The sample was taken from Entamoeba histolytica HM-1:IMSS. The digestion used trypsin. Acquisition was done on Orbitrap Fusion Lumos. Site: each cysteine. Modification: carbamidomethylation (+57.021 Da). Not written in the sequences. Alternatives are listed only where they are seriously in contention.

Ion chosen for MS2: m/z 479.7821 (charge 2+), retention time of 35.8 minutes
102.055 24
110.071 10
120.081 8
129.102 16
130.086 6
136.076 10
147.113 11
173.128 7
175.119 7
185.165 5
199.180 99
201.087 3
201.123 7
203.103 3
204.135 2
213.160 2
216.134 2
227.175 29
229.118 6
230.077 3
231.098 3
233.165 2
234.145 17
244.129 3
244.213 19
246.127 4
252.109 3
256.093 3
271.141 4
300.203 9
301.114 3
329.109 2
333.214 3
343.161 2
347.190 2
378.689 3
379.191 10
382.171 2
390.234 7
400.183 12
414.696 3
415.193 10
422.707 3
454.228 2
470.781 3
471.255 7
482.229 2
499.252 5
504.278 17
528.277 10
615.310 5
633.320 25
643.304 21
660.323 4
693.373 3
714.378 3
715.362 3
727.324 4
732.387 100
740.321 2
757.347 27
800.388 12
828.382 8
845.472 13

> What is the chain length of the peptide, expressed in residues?
Number of residues: 9.

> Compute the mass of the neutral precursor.
Multiplying (m/z − 1.00728) by 2 gives a neutral mass of 957.550 Da.

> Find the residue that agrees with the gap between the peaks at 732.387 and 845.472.
A gap of 113.085 fits leucine or isoleucine (L/I), residue mass 113.084.

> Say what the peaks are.
m/z 147.113: y1 +K
m/z 234.145: y2 +S
m/z 333.214: y3 +V
m/z 390.234: y4 +G
m/z 504.278: y5 +N
m/z 633.320: y6 +E
m/z 732.387: y7 +V
m/z 845.472: y8 +I
m/z 227.175: b2 +LI
m/z 129.102: y1-H2O
m/z 130.086: y1-NH3
m/z 216.134: y2-H2O
m/z 244.129: y5-NH3++
m/z 615.310: y6-H2O
m/z 714.378: y7-H2O
m/z 715.362: y7-NH3
m/z 199.180: a2
m/z 470.781: prec-H2O++
m/z 185.165: int(IV-CO)
m/z 201.123: int(VE-CO)
m/z 213.160: int(IV)
m/z 229.118: int(VE)
m/z 271.141: int(NGV)
m/z 301.114: int(ENG)
m/z 343.161: int(VEN)
m/z 400.183: int(VENG)
m/z 102.055: imm(E)

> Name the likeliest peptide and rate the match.
LIVENGVSK (confidence 99%)

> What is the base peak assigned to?
m/z 732.387 is identified as y7, representing the last 7 residues (VENGVSK), charge 1+.

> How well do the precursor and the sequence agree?
The calculated m/z comes out at 479.7820, for an error of +0.2 ppm.

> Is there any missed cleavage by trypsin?
The peptide contains none.

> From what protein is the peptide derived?
Ubiquitin-activating enzyme, putative (EHI_020270, C4M7T9), residues 641 to 649.